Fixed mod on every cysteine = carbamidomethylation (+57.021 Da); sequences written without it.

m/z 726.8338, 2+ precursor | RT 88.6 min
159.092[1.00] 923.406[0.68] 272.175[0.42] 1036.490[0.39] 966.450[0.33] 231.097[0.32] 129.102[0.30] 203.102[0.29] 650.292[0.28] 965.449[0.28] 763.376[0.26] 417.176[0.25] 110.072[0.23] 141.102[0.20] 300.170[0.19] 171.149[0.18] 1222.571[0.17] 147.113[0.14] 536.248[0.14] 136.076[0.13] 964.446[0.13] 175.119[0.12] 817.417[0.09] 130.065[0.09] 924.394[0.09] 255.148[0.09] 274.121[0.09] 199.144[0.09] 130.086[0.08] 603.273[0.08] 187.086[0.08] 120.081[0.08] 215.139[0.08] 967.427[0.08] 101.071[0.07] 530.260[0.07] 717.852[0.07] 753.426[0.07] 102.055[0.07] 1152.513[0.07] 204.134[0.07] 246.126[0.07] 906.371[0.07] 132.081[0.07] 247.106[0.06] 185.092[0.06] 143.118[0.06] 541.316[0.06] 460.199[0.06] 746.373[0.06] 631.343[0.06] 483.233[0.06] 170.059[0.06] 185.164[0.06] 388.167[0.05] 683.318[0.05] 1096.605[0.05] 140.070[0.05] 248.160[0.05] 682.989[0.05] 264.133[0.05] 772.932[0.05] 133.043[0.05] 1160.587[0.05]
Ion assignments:
101.071 → Imm-Q
102.055 → Imm-E
129.102 → y1-H2O
130.086 → y1-NH3
133.043 → Imm-C(cam)
147.113 → y1
159.092 → Imm-W
203.102 → a2
231.097 → b2
246.126 → int(LC-CO)
248.160 → y2
272.175 → int(WL-CO)
274.121 → int(LC)
300.170 → int(WL)
388.167 → int(CLN)
417.176 → b3
460.199 → int(WLC)
530.260 → b4
536.248 → y4
603.273 → y9-NH3++
650.292 → y5
763.376 → y6
923.406 → y7
1036.490 → y8
1222.571 → y9
Ranking:
  TEWLCLNCQTK (99%)
PTMs: only the fixed ones
Calculated monoisotopic mass: 1451.6537 Da
Mass error: -0.5 ppm
Intensity explained: 60%
Backbone bonds with an ion: 8 of 10
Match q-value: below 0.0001
Protein: Protein bassoon (Bsn, O88737)
Protein positions: 507-517
Measured neutral mass: 1451.653 Da
Residues whose order the peaks leave open: T1-E2, C8-Q9

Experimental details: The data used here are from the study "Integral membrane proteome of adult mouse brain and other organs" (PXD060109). Sample origin: Mus musculus. Conditions of this sample: genotype: wild type; material: forebrain; extract: integral membrane fraction (carbonate-extracted); time: adult. Proteolysis: trypsin.